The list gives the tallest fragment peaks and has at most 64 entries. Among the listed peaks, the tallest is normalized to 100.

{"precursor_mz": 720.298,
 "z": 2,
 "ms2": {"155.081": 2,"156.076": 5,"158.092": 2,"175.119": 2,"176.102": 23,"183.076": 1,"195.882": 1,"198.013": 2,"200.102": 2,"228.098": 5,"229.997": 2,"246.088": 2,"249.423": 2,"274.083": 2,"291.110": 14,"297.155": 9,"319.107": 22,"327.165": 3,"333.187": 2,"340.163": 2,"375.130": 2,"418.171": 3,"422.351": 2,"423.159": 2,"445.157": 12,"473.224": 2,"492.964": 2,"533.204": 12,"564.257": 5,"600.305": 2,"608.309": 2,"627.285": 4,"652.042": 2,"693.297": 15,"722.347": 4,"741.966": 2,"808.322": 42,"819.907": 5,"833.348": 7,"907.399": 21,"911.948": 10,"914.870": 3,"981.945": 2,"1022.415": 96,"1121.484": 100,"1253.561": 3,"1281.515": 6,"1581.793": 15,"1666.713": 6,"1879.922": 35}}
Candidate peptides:
  (cam)-TC(cam)VDVDEC(cam)ATGR	0.75
Measured neutral mass: 1438.581 Da
Matched peaks:
mz,ion
175.119,y1
333.187,y3
564.257,y5
693.297,y6
808.322,y7
907.399,y8
1022.415,y9
1121.484,y10
1281.515,y11
319.107,b2
418.171,b3
533.204,b4
158.092,y1-17
291.110,a2
375.130,int(C(cam)VD)

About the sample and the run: Sample source (organism): Homo sapiens. Recorded for this sample: material: kidney glomeruli (laser-microdissected, FFPE biopsy); clinical group: control (time zero kidney transplant). Protein cleavage by trypsin. Which instrument? Q Exactive.